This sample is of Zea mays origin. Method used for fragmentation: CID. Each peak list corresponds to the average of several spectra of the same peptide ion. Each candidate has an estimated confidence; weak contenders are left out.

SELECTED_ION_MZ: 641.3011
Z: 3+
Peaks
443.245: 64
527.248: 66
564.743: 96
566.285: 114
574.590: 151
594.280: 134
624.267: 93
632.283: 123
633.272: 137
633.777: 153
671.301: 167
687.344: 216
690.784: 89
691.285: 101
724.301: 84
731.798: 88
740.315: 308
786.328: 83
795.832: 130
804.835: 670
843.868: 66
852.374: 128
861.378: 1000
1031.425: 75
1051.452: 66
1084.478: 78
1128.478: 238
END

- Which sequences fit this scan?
  SLLEVDHPSSADGSHDQK
Probability: 0.99
Other possibilities: none found

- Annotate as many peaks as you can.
  861.38 y(16)++, 804.84 y(15)++, 740.32 y(14)++, 1128.48 y(11), 671.30 y(6), 633.78 y(12)++ 13C, 574.59 y(16)+++, 633.27 y(12)++, 795.83 y(15)-H2O++, 852.37 y(16)-H2O++, 691.29 y(13)++ 13C, 564.74 y(11)++, 624.27 y(12)-H2O++, 690.78 y(13)++, 731.80 y(14)-NH3++, 786.33 y(7), 1031.43 y(10), 527.25 y(4), 443.25 b(4)